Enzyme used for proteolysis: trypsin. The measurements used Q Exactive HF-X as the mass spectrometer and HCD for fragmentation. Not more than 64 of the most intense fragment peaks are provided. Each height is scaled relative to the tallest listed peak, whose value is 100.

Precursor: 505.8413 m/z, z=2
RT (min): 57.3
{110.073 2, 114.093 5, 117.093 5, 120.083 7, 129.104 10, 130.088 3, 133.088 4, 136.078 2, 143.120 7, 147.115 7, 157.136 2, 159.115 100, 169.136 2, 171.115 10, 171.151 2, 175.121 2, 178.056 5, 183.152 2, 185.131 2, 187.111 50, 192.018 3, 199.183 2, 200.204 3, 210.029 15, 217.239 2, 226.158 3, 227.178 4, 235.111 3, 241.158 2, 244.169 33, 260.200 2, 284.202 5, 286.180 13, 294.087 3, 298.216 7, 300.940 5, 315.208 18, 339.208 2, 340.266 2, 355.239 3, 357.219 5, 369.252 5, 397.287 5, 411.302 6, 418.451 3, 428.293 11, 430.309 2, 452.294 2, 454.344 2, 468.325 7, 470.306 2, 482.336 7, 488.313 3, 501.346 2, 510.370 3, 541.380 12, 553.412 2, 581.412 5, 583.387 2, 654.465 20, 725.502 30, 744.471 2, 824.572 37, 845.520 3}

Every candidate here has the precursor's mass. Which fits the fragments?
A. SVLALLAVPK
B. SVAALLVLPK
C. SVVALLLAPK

The answer is C, SVVALLLAPK. Compare the matched b and y ions: 4 for A, 4 for B and 13 for C.

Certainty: 0.99
Labelled peaks: [(147.115, "y1"), (244.169, "y2"), (315.208, "y3"), (428.293, "y4"), (541.380, "y5"), (654.465, "y6"), (725.502, "y7"), (824.572, "y8"), (187.111, "b2"), (286.180, "b3"), (357.219, "b4"), (470.306, "b5"), (583.387, "b6"), (129.104, "y1-H2O"), (130.088, "y1-NH3"), (226.158, "y2-H2O"), (339.208, "b4-H2O"), (452.294, "b5-H2O"), (159.115, "a2"), (143.120, "internal VA-CO"), (157.136, "internal AL-CO"), (171.115, "internal VA"), (185.131, "internal AL"), (199.183, "internal LL-CO"), (227.178, "internal LL"), (284.202, "internal VAL"), (298.216, "internal ALL"), (340.266, "internal LLL"), (397.287, "internal VALL"), (411.302, "internal ALLL")]